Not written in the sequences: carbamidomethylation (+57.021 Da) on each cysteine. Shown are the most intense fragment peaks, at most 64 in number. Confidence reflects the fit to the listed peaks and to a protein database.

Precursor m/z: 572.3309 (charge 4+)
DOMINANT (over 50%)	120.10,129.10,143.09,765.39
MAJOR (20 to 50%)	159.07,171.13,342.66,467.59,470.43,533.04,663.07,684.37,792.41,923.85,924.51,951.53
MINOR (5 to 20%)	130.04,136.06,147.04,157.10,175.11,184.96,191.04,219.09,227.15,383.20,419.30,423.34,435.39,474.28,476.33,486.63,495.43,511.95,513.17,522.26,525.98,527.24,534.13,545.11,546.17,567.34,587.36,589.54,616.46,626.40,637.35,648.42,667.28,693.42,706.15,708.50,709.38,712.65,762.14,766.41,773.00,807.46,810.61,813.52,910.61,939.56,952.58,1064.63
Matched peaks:
| m/z | ion |
|---|---|
| 147.04 | y1 |
| 474.28 | y4 |
| 637.35 | y5 |
| 765.39 | y7 |
| 951.53 | y8 |
| 476.33 | y8++ |
| 1064.63 | y9 |
| 589.54 | y10++ |
| 663.07 | y11++ |
| 712.65 | y12++ |
| 762.14 | y13++ |
| 810.61 | y14++ |
| 923.85 | y16++ |
| 171.13 | b2 |
| 667.28 | b7 |
| 129.10 | y1-H2O |
| 143.09 | a2 |
| 383.20 | y7++ or b8++ |
| 120.10 | imm(F) |
| 136.06 | imm(Y) |
| 159.07 | imm(W) |
| 766.41 | y7 iso1 |
| 952.58 | y8 iso1 |
Match: AVAAKPEPVVFILWGAYAQKK - 0.99
Modifications: none; Precursor error: +0.4 ppm; Matched intensity: 51%; Bonds covered: 13 of 20; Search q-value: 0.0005; Protein: Uracil-DNA glycosylase (ung, A0ABU5LMT4); Residues: 153-173; Observed mass: 2285.294 Da

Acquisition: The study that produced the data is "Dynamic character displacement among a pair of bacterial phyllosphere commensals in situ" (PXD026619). Species in the dataset: Rhizobium sp. Leaf68 and Sphingomonas sp. Leaf257. Proteins were cut into peptides with trypsin. Spectra from Orbitrap Fusion, fragmentation method HCD. Fragment m/z values are accurate only to about 0.5.